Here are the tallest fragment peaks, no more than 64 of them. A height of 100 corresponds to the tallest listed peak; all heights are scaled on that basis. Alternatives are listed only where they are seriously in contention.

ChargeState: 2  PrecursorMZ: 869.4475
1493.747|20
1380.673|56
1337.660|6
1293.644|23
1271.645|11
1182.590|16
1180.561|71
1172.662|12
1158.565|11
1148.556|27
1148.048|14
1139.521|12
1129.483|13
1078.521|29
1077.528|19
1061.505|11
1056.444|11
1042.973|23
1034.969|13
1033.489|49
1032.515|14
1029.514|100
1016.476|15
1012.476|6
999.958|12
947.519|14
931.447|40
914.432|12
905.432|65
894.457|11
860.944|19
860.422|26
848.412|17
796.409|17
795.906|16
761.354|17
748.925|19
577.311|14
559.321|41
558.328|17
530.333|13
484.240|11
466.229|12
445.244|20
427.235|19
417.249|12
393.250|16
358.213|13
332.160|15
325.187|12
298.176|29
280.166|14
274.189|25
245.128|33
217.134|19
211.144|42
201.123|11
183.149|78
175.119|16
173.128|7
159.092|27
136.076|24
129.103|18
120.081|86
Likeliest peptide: FPLSLFQGSSDGVEVR
Match confidence: very strong
Modified residues: none
Molecular formula: C78H120N20O25
Theoretical neutral mass: 1736.8733 Da
Precursor mass error: +4.1 ppm
Cleavages seen: 11 of 15
From protein: Translation initiation factor eIF2B subunit epsilon (EIF2B5, Q13144)
Fragment annotation:
1493.747|20 = y14
1380.673|56 = y13
1337.660|6 = unassigned
1293.644|23 = y12
1271.645|11 = unassigned
1182.590|16 = unassigned
1180.561|71 = y11
1172.662|12 = unassigned
1158.565|11 = unassigned
1148.556|27 = unassigned
1148.048|14 = unassigned
1139.521|12 = unassigned
1129.483|13 = unassigned
1078.521|29 = unassigned
1077.528|19 = unassigned
1061.505|11 = unassigned
1056.444|11 = unassigned
1042.973|23 = unassigned
1034.969|13 = unassigned
1033.489|49 = y10
1032.515|14 = unassigned
1029.514|100 = unassigned
1016.476|15 = unassigned
1012.476|6 = unassigned
999.958|12 = unassigned
947.519|14 = unassigned
931.447|40 = unassigned
914.432|12 = unassigned
905.432|65 = y9
894.457|11 = unassigned
860.944|19 = unassigned
860.422|26 = unassigned
848.412|17 = y8
796.409|17 = y15++ isotope
795.906|16 = y15++
761.354|17 = unassigned
748.925|19 = unassigned
577.311|14 = unassigned
559.321|41 = y5
558.328|17 = b5
530.333|13 = a5
484.240|11 = unassigned
466.229|12 = unassigned
445.244|20 = b4
427.235|19 = b4-H2O
417.249|12 = a4
393.250|16 = unassigned
358.213|13 = b3
332.160|15 = unassigned
325.187|12 = unassigned
298.176|29 = internal-PLS
280.166|14 = internal-PLS-H2O
274.189|25 = y2
245.128|33 = b2
217.134|19 = a2
211.144|42 = internal-PL
201.123|11 = internal-LS
183.149|78 = internal-PL-CO
175.119|16 = y1
173.128|7 = internal-LS-CO
159.092|27 = unassigned
136.076|24 = unassigned
129.103|18 = unassigned
120.081|86 = imm(F)

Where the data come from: Sample organism: Homo sapiens. The sample: run type: fraction series; strain: Hep3B; material: cells; health: hepatocellular carcinoma; method: Q Exactive, data-dependent LC-MS/MS; fraction: fraction 16. Frag. method: HCD.